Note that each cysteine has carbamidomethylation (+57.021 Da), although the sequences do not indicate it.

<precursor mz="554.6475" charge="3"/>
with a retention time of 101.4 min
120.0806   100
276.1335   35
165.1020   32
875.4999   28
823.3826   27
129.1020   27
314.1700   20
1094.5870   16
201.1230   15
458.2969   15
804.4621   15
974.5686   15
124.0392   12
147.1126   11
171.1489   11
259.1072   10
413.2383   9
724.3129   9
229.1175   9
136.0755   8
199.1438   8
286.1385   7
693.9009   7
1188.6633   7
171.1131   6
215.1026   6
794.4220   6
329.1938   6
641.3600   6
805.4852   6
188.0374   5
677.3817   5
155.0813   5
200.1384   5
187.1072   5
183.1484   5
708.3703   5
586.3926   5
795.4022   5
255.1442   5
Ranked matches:
1) FQVVDVVASMKPLTK	very high
Modifications: none
Molecular formula: C76H128N18O21S
Precursor error: -0.9 ppm
Explained intensity: 63%
Bond coverage: 8 of 14
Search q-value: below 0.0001
Observed mass: 1660.921 Da
Assignments: 147.11: y1 | 458.30: y4 | 586.39: y5 | 804.46: y7 | 875.50: y8 | 974.57: y9 | 1188.66: y11 | 693.90: y13²⁺ | 276.13: b2 | 129.10: y1-H2O | 259.11: b2-NH3 | 171.11: internal-VA | 171.15: internal-VV-CO | 187.11: internal-VD-CO | 199.14: internal-VV | 215.10: internal-VD | 314.17: internal-VVD | 413.24: internal-VVDV | 120.08: imm(F)

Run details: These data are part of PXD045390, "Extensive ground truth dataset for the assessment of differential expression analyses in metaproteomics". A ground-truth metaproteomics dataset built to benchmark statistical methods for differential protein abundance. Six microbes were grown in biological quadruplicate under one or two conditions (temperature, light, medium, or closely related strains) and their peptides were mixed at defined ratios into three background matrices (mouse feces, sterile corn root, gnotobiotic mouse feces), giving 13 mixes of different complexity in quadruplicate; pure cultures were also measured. Proteins were cut into peptides with trypsin. Fragmentation was carried out by HCD, with Orbitrap Exploris 480 as the instrument.